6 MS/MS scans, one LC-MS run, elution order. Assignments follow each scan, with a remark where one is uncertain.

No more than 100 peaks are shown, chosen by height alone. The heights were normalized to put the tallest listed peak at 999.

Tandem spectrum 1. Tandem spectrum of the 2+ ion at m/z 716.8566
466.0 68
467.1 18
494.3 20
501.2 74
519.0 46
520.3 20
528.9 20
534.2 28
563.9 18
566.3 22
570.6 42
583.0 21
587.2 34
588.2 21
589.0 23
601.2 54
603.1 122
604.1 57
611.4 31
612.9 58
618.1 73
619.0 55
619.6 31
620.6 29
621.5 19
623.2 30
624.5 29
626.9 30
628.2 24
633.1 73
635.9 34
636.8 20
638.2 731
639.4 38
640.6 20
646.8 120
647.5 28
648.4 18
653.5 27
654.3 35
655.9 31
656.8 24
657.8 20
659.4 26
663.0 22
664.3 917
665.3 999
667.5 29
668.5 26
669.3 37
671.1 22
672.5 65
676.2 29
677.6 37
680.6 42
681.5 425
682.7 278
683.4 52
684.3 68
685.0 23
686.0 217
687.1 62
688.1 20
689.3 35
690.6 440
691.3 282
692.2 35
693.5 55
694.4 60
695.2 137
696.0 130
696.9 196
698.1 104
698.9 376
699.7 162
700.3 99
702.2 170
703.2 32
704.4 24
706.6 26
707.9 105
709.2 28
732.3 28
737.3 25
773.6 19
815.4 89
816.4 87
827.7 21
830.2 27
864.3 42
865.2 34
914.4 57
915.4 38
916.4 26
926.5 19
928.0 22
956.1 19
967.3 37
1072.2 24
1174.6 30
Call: (cam)-TTTSAVIVHC(cam)MR (confidence 40%); else none of these (confidence 60%)
Measured neutral mass: 1431.699 Da
Labelled peaks:
ion	m/z
y3	466.0
y3 13C	467.1
b5-18	501.2
y4	603.1
y4 13C	604.1
y11^2	638.2
y5	702.2
y5 13C	703.2
precursor-18^2	707.9
y6	815.4
y7	914.4
y7 13C	915.4

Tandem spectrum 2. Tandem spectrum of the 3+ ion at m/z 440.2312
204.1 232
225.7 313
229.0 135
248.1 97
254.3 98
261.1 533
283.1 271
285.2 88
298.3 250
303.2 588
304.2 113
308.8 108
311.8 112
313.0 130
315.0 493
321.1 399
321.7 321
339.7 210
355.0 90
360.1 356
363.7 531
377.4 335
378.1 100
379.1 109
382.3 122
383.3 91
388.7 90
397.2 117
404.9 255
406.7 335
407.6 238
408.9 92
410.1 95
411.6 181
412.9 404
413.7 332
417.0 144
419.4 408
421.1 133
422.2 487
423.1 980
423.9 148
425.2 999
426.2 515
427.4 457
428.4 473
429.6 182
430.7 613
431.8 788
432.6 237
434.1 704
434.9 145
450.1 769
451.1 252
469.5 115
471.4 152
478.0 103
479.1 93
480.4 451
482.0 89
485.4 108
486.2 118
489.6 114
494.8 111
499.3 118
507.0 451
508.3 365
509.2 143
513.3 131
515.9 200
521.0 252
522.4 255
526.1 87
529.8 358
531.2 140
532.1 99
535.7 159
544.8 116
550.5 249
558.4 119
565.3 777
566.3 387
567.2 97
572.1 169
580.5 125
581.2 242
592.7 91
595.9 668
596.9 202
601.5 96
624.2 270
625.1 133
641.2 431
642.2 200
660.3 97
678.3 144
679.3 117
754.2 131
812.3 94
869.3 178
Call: (cam)-AFHLDLDFVGK (confidence 65%); else AFH(cam)LDLDFVGK (confidence 5%); else none of these (confidence 30%)
Localization is not certain.
Measured neutral mass: 1317.672 Da
Labelled peaks (first sequence):
ion	m/z
y2	204.1
a2	248.1
y5^2	283.1
y3	303.2
b5^2	321.1
y6^2	339.7
y7^2	397.2
precursor-18^3	434.1
y4	450.1
y4 13C	451.1
y9^2	522.4
b4	526.1
b9^2	558.4
y5	565.3
y5 13C	566.3
y10^2	595.9
b5	641.2
b5 13C	642.2
y6	678.3
b6	754.2
b7	869.3

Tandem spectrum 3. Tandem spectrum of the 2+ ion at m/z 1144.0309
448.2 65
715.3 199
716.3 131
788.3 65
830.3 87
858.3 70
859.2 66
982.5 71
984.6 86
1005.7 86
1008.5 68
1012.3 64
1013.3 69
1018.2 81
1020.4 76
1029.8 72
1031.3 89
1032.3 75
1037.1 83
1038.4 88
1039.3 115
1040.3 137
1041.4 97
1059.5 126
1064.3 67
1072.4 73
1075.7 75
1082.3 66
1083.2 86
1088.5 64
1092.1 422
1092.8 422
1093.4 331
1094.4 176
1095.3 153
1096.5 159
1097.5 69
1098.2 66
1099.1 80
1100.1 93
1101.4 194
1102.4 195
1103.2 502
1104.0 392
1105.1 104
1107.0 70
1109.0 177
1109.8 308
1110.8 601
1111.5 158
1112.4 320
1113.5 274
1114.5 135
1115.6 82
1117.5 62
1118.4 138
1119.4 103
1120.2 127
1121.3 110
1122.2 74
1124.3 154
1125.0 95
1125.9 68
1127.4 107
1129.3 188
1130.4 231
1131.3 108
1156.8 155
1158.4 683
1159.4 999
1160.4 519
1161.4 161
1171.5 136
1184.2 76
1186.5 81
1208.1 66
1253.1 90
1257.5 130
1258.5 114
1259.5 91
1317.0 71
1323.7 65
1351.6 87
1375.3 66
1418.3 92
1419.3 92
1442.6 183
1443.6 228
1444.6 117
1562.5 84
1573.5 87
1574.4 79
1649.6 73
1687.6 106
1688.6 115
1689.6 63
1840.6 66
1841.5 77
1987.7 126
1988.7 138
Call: unidentified
Measured neutral mass: 2286.047 Da

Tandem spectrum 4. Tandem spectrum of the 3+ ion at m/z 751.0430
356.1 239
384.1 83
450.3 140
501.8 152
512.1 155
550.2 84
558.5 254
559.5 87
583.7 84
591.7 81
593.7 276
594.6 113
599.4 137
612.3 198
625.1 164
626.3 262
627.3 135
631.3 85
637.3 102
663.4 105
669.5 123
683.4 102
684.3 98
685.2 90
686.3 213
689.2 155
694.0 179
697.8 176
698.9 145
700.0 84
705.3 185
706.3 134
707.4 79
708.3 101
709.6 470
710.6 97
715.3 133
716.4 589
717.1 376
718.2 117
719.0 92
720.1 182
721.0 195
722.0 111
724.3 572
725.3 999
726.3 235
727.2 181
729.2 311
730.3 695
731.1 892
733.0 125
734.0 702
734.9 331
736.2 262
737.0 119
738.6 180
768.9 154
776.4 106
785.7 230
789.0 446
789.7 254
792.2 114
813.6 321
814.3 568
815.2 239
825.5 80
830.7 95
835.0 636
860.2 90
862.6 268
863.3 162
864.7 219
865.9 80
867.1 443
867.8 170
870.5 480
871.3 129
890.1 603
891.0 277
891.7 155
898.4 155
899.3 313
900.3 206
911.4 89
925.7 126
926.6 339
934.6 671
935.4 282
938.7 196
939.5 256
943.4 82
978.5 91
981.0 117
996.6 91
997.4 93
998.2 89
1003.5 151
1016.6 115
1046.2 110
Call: (cam)-YYQLGC(cam)WGPGLPLYTLHR (confidence 35%); else none of these (confidence 65%)
Measured neutral mass: 2250.107 Da
Labelled peaks:
ion	m/z
a2	356.1
b2	384.1
b3	512.1
y11^2	612.3
b12-18^2	716.4
b12^2	725.3
y13^2	785.7
y14^2	814.3
y15^2	870.5
y7	899.3
y7 13C	900.3
y16^2	934.6

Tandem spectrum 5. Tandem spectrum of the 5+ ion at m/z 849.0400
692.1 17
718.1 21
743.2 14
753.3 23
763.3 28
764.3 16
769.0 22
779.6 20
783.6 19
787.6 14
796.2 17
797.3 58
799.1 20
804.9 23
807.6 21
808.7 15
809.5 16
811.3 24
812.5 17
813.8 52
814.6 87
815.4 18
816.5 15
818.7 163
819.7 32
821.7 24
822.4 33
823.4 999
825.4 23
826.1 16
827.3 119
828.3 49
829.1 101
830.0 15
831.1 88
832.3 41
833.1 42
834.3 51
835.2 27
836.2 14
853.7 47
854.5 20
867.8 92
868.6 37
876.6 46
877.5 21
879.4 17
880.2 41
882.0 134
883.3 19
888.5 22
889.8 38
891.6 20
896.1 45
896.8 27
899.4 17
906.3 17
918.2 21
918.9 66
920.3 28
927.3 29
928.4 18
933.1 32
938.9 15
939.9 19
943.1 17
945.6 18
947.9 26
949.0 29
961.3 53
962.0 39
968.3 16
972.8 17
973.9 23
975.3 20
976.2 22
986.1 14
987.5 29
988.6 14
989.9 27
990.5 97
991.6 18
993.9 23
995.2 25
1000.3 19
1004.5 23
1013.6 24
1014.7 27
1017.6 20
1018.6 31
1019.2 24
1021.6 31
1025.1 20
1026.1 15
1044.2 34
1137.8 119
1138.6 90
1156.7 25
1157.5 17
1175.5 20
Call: (cam)-LNDGNFIPALGFGTYKPEEVNENKPLEAIHLALEAGFR (confidence 30%); else none of these (confidence 70%)
Measured neutral mass: 4240.164 Da
Labelled peaks:
ion	m/z
y7	763.3
y7 13C	764.3
y8	876.6
y8 13C	877.5
y9	1013.6
y31^3	1137.8

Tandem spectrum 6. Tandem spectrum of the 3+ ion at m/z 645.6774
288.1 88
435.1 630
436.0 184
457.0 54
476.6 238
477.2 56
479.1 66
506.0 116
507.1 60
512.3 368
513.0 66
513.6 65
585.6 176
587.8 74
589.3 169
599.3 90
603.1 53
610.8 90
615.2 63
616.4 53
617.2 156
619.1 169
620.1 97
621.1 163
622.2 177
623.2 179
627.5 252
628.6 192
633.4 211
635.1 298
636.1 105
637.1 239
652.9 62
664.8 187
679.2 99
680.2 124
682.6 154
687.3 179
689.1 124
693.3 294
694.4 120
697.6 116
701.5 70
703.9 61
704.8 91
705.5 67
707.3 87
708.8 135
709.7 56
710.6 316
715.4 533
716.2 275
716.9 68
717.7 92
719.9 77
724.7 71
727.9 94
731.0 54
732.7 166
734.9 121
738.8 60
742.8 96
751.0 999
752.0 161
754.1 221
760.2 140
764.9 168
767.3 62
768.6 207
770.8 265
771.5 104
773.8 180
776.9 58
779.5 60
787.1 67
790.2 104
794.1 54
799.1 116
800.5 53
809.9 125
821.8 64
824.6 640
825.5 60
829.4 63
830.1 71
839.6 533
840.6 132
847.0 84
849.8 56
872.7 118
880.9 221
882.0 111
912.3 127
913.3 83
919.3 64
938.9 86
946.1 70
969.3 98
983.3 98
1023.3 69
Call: (cam)-LSPDAVAQLAFQMAFLR (confidence 30%); else none of these (confidence 70%)
Measured neutral mass: 1934.010 Da
Labelled peaks:
ion	m/z
y2	288.1
y3	435.1
y3 13C	436.0
b9^2	476.6
y4	506.0
b10^2	512.3
b11^2	585.6
y5	637.1
b13^2	715.4
b14^2	751.0
b15^2	824.6
y15^2	839.6
b16^2	880.9
y7	912.3
y7 13C	913.3
y8	983.3
b10	1023.3

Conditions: Experimental condition: material: liver. The digestion used trypsin. MS/MS fragmentation: CID. Fragment masses are of low resolution, good to about 0.5 m/z.